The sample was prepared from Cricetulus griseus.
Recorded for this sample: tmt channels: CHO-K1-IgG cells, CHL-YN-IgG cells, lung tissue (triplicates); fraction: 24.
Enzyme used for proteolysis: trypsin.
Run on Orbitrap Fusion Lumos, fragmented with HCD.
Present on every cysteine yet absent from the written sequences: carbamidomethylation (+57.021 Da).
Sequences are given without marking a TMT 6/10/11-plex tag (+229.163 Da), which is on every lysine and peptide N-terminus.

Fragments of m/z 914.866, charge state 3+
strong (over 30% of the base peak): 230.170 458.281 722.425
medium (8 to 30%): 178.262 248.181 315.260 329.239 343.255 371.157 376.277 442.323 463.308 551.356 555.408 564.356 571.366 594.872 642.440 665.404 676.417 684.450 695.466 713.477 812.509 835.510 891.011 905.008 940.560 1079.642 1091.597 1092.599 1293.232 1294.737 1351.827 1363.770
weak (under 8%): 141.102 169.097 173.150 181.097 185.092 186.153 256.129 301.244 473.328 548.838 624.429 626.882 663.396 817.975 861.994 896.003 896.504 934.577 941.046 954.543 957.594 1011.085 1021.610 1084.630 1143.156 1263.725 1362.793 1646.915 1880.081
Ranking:
- LDLLQQRPSVPASSSVLGTTSK 0.99
Mods: only the fixed ones
Elemental formula: C114[13C]8H210N30[15N]2O38
Bond coverage: 17 of 21
Species: Cricetulus griseus
Neutral mass: 2741.576 Da
Fragment ions:
141.102 internal PA-CO
169.097 internal PA
185.092 internal PS
230.170 cleaved tag
256.129 internal PAS
315.260 a1
343.255 b1
376.277 y1
458.281 b2
463.308 y2
548.838 b7^2
564.356 y3
571.366 b3
665.404 y4
684.450 b4
722.425 y5
812.509 b5
817.975 b13^2
835.510 y6
896.003 b15-H2O^2
896.504 b15-H2O^2 13C
905.008 b15^2
934.577 y7
940.560 b6
954.543 b16^2
1011.085 b17^2
1021.610 y8
1079.642 b7-NH3
1143.156 y20^2
1263.725 b9-NH3
1362.793 b10-NH3
1363.770 y12
1646.915 y15